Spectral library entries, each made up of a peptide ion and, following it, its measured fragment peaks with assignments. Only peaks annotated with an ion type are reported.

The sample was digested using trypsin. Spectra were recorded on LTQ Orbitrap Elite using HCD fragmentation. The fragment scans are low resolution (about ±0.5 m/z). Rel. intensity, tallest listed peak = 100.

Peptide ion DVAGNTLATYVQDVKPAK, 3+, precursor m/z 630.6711
<peaks>
• 187.1 → 100 "a2";
• 215.0 → 30 "b2";
• 286.0 → 12 "b3";
• 315.2 → 30 "y3";
• 329.1 → 8 "y6^2";
• 440.2 → 11 "b5-NH3";
• 443.2 → 9 "y4";
• 457.0 → 9 "b5";
• 516.8 → 13 "y14^3";
• 553.4 → 15 "b11^2";
• 558.2 → 7 "b6";
• 574.7 → 16 "y10^2";
• 610.3 → 17 "y11^2";
• 666.9 → 10 "y12^2";
• 785.3 → 10 "y7";
• 803.2 → 28 "y15^2";
• 838.8 → 71 "y16^2";
• 884.7 → 24 "y8";
• 885.7 → 11 "y8 M+1";
• 1047.7 → 9 "y9";
• 1148.6 → 16 "y10";
• 1219.7 → 22 "y11";
• 1220.7 → 9 "y11 M+1"
</peaks>
Match confidence: very high

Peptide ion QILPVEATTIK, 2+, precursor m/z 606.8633
<peaks>
• 129.1 → 9 "y1-H2O";
• 147.1 → 10 "y1";
• 214.2 → 44 "a2";
• 224.2 → 18 "b2-H2O";
• 242.1 → 34 "b2";
• 260.2 → 3 "y2";
• 337.2 → 20 "b3-H2O";
• 355.2 → 16 "b3";
• 356.2 → 3 "b3 M+1";
• 361.2 → 4 "y3";
• 429.9 → 77 "y8^2";
• 462.3 → 5 "y4";
• 486.4 → 10 "y9^2";
• 533.4 → 11 "y5";
• 598.1 → 75 "p-H2O^2";
• 644.4 → 7 "y6-H2O";
• 662.4 → 17 "y6";
• 761.5 → 11 "y7";
• 858.6 → 100 "y8";
• 859.5 → 34 "y8 M+1";
• 971.6 → 40 "y9";
• 972.6 → 17 "y9 M+1"
</peaks>
Match confidence: very high

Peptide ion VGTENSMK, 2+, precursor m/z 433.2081
<peaks>
• 104.1 → 3 "M immonium";
• 129.2 → 21 "a2 or y1-H2O";
• 147.1 → 10 "y1";
• 157.1 → 18 "b2";
• 278.2 → 7 "y2";
• 365.3 → 9 "y3";
• 366.2 → 3 "y3 M+1";
• 374.8 → 37 "y7-H2O^2";
• 387.1 → 2 "b4";
• 424.4 → 20 "p-H2O^2";
• 462.2 → 4 "y4-NH3";
• 479.2 → 26 "y4";
• 480.2 → 6 "y4 M+1";
• 590.3 → 4 "y5-H2O";
• 608.3 → 16 "y5";
• 609.3 → 4 "y5 M+1";
• 709.4 → 31 "y6";
• 710.4 → 9 "y6 M+1";
• 766.4 → 100 "y7";
• 767.4 → 36 "y7 M+1"
</peaks>
Match confidence: very high

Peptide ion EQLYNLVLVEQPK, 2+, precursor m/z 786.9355
<peaks>
• 136.1 → 29 "Y immonium";
• 147.1 → 22 "y1";
• 240.1 → 77 "b2-H2O";
• 244.2 → 56 "y2";
• 258.1 → 89 "b2";
• 353.2 → 62 "b3-H2O";
• 357.2 → 10 "y6^2";
• 371.2 → 36 "b3";
• 372.3 → 25 "y3";
• 501.3 → 38 "y4";
• 516.2 → 13 "b4-H2O";
• 600.4 → 44 "y5";
• 601.3 → 11 "y5 M+1";
• 630.4 → 11 "b5-H2O";
• 631.3 → 12 "b5-NH3";
• 649.5 → 22 "y11-H2O^2";
• 713.5 → 100 "y6";
• 714.4 → 22 "y6 M+1";
• 743.4 → 37 "b6-H2O";
• 761.4 → 10 "b6";
• 812.6 → 83 "y7";
• 813.6 → 24 "y7 M+1";
• 925.6 → 38 "y8";
• 926.6 → 12 "y8 M+1";
• 1039.7 → 73 "y9";
• 1040.7 → 28 "y9 M+1";
• 1202.8 → 56 "y10";
• 1203.8 → 30 "y10 M+1";
• 1315.8 → 34 "y11";
• 1316.8 → 19 "y11 M+1"
</peaks>
Match confidence: very high

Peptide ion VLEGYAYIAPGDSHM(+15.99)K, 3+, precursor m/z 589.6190
<peaks>
• 185.2 → 82 "a2";
• 213.1 → 29 "b2";
• 394.4 → 62 "y7^2";
• 429.7 → 20 "y8^2";
• 455.4 → 13 "b8^2";
• 518.2 → 14 "y4";
• 633.4 → 15 "b6 or y5";
• 690.5 → 14 "y6";
• 778.1 → 19 "y14^2";
• 787.4 → 100 "y7";
• 788.4 → 41 "y7 M+1";
• 796.4 → 22 "b7";
• 858.4 → 58 "y8";
• 859.5 → 30 "y8 M+1";
• 971.5 → 18 "y9"
</peaks>
Match confidence: very high